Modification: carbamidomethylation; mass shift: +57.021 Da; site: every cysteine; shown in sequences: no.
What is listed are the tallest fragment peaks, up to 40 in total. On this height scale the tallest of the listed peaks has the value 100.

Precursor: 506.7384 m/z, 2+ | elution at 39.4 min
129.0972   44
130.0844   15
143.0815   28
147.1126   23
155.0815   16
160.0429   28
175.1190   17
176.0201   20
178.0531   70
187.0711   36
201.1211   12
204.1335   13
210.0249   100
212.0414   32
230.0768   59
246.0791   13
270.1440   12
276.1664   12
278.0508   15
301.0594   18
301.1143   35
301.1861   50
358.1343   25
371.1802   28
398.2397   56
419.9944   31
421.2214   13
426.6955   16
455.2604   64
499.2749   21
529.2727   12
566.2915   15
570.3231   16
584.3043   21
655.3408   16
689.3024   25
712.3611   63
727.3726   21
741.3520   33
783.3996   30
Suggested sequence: (carb)-GEAGAEGPPGK (90%)
PTMs: carbamylation on the N-terminus | Chemical formula: C41H65N13O17 | Calculated mass: 1011.4621 Da | Error: +0.1 ppm | Intensity explained: 46% | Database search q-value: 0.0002 | Source protein: Collagen alpha-1(XI) chain (COL11A1, P12107) | Species: Homo sapiens
Labelled peaks: 130.0844 [y1-NH3], 147.1126 [y1], 155.0815 [GP internal], 187.0711 [EG internal], 204.1335 [y2], 230.0768 [b2], 301.1143 [b3], 301.1861 [y3], 358.1343 [b4], 398.2397 [y4], 455.2604 [y5], 566.2915 [y6-H2O], 584.3043 [y6], 655.3408 [y7], 712.3611 [y8], 783.3996 [y9]

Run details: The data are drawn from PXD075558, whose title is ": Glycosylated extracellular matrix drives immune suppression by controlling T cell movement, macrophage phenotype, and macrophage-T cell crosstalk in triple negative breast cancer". Species of origin: Homo sapiens. Proteolysis was carried out with trypsin. Tandem mass spectra were obtained on Q Exactive.